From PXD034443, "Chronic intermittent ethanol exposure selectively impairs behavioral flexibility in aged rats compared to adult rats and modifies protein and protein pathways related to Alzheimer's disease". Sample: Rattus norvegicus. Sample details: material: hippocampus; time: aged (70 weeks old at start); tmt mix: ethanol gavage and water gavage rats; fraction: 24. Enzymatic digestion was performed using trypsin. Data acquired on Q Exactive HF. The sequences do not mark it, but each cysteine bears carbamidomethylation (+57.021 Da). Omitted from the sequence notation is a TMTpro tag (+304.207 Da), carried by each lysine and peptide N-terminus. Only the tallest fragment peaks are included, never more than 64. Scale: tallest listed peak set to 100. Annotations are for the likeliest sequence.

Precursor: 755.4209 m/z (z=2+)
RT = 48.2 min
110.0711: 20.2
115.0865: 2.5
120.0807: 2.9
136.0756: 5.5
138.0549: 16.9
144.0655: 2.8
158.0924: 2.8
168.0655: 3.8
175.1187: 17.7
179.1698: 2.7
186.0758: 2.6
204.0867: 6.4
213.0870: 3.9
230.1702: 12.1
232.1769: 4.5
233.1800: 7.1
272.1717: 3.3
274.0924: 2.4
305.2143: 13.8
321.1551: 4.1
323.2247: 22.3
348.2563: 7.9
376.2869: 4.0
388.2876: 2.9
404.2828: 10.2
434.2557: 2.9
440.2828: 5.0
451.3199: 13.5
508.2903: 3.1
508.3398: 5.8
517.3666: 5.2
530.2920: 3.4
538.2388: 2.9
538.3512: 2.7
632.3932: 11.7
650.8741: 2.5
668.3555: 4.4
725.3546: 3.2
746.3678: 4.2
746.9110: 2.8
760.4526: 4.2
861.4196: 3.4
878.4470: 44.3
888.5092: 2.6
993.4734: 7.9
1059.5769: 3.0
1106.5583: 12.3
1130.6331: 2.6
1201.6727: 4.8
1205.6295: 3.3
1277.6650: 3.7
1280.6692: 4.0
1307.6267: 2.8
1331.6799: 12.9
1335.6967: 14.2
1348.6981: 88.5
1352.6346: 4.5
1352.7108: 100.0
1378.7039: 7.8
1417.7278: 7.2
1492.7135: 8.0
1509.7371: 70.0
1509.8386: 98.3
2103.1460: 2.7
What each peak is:
* 136.08 = imm. Y
* 158.09 = y1-NH3
* 175.12 = y1
* 305.21 = cleaved tag
* 321.16 = y2-NH3
* 376.29 = a1
* 404.28 = b1
* 508.29 = y4
* 517.37 = b2
* 632.39 = b3
* 746.91 = p-NH3++
* 760.45 = b4
* 861.42 = y7-NH3
* 878.45 = y7
* 888.51 = b5
* 993.47 = y8
* 1059.58 = b7
* 1106.56 = y9
* 1509.84 = p
Top candidate: VIDQQNGLYR
Match probability: 99%
Formula: C60[13C]7H109N17[15N]2O20 | Calculated monoisotopic mass: 1508.8272 Da | Precursor error: +0.0 ppm | Bond coverage: 8 of 9